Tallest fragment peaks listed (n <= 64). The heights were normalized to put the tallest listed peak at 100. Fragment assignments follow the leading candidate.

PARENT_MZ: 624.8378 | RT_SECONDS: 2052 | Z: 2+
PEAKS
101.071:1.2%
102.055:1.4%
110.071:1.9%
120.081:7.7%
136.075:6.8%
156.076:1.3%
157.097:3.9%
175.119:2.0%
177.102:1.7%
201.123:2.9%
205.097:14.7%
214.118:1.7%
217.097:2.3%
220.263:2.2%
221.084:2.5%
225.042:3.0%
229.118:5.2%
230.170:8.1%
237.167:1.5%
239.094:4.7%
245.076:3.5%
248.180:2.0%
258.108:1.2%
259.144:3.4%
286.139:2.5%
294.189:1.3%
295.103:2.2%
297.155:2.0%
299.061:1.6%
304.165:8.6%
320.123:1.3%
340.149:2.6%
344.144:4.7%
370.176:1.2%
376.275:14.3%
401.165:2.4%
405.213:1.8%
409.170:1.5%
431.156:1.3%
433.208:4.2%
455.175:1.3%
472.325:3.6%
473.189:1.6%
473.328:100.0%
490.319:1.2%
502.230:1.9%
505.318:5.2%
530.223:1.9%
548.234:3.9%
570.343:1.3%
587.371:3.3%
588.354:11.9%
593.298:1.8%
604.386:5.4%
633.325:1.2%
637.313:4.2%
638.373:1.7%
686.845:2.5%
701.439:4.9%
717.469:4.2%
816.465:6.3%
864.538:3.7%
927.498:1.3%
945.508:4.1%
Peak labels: 376.275 [y1], 473.328 [y2], 588.354 [y3], 701.439 [y4], 816.465 [y5], 945.508 [y6], 205.097 [b2], 304.165 [b3], 433.208 [b4], 548.234 [b5], 570.343 [y3-H2O], 927.498 [y6-H2O], 530.223 [b5-H2O], 177.102 [a2], 405.213 [a4], 157.097 [internal GV], 201.123 [internal VE-CO], 229.118 [internal VE], 245.076 [internal ED], 286.139 [internal GVE], 344.144 [internal VED], 401.165 [internal GVED], 473.189 [internal EDLD], 102.055 [imm E], 120.081 [imm F], 230.170 [cleaved tag]
What it could be: {"FGVEDLDPK[TMT6plex]": "99%"}
PTMs: a TMT 6/10/11-plex tag on K9 | Chemical formula: C54[13C]4H90N11[15N]O18 | Mass error: +0.8 ppm | Intensity explained: 71% | Protein match: Aminotransferase (DQK91_06245, A0A6P1ZI72) | Species: Oceanidesulfovibrio marinus | Order not shown by the fragments: F1-G2

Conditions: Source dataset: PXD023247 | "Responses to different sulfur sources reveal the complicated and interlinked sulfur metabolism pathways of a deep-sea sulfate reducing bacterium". Species of origin: Oceanidesulfovibrio marinus. Sample details: run type: fraction series; strain: CS1; material: cells. Cleavage enzyme: trypsin. Instrument = Q Exactive Plus; fragmentation = HCD.